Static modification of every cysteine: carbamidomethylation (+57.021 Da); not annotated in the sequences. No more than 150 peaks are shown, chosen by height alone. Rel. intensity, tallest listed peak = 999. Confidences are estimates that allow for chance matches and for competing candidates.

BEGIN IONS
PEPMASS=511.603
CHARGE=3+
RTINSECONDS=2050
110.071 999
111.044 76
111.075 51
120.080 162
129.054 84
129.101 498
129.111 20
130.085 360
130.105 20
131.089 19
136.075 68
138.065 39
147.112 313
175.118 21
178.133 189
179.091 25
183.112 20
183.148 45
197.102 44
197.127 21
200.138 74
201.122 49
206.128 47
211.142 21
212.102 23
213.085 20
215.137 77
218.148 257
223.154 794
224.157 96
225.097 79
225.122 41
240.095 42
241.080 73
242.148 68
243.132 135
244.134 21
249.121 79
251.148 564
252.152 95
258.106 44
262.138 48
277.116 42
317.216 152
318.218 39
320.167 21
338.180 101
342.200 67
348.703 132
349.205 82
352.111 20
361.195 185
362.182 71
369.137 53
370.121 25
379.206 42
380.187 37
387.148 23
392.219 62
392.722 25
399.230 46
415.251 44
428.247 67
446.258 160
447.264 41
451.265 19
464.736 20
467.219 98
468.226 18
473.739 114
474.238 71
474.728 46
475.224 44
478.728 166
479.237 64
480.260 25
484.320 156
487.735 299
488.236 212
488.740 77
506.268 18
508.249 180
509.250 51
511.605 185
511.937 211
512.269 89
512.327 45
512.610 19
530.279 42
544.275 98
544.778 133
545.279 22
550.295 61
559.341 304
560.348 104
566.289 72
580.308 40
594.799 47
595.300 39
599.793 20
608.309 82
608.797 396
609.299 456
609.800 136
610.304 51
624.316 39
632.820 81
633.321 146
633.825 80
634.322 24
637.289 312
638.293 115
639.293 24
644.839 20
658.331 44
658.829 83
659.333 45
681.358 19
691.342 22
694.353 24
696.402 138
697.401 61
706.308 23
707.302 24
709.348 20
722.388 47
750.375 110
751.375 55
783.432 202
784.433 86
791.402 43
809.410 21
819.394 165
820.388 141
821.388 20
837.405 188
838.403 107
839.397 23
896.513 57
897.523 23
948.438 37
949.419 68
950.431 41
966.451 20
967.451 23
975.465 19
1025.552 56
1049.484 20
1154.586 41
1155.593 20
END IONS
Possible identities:
  HIQEELSHLEVAK (confidence 0.99)
Modifications: none | Molecular formula: C67H109N19O22 | Calculated monoisotopic mass: 1531.7995 Da | Share of listed intensity explained: 78% | From protein: Retrotransposon-derived protein PEG10 (PEG10, Q86TG7) | Protein's organism: Homo sapiens | Precursor neutral mass: 1531.787 Da | Stretches of unproven order: H1-I2
Fragment matches:
- imm. H, 110.071
- imm. H isotope, 111.075
- y1-H2O, 129.101
- y1-NH3, 130.085
- y1-H2O isotope, 130.105
- y1-NH3 isotope, 131.089
- y1, 147.112
- int. SH-CO, 197.102
- y2-H2O, 200.138
- y2-NH3, 201.122
- int. EL-CO, 215.137
- y2, 218.148
- a2, 223.154
- a2 isotope, 224.157
- int. SH, 225.097
- int. EL-H2O, 225.122
- int. QE-H2O, 240.095
- int. IQ, 242.148
- int. EL, 243.132
- int. EL isotope, 244.134
- b2, 251.148
- b2 isotope, 252.152
- int. QE, 258.106
- y3, 317.216
- y3 isotope, 318.218
- int. LSH-H2O, 320.167
- int. LSH, 338.180
- int. LEV, 342.200
- y6++, 348.703
- y6++ isotope, 349.205
- b3-H2O, 361.195
- b3-NH3, 362.182
- int. QEE-H2O, 369.137
- b3, 379.206
- int. HLE, 380.187
- int. QEE, 387.148
- y7++, 392.219
- y7++ isotope, 392.722
- y4-H2O, 428.247
- y4, 446.258
- y4 isotope, 447.264
- int. LSHL, 451.265
- int. ELSH, 467.219
- int. ELSH isotope, 468.226
- b8-H2O++, 478.728
- b8++, 487.735
- b8++ isotope, 488.236
- b8++ 2nd isotope, 488.740
- b4, 508.249
- b4 isotope, 509.250
- precursor+++, 511.605
- precursor+++ isotope, 511.937
- precursor+++ 2nd isotope, 512.269
- b9++, 544.275
- b9++ isotope, 544.778
- b9++ 2nd isotope, 545.279
- y5, 559.341
- y5 isotope, 560.348
- b10-H2O++, 599.793
- b10++, 608.797
- a5, 609.299
- a5 isotope, 610.304
- y11-H2O++, 632.820
- y11-NH3++, 633.321
- y11-NH3++ isotope, 633.825
- y11-NH3++ 2nd isotope, 634.322
- b5, 637.289
- b5 isotope, 638.293
- b5 2nd isotope, 639.293
- b11++, 658.331
- y6, 696.402
- y6 isotope, 697.401
- b6, 750.375
- b6 isotope, 751.375
- y7, 783.432
- y7 isotope, 784.433
- a7, 809.410
- b7-H2O, 819.394
- b7, 837.405
- b7 isotope, 838.403
- y8, 896.513
- y8 isotope, 897.523
- y9, 1025.552

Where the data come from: Sample organism: Homo sapiens. Which fragmentation method? HCD.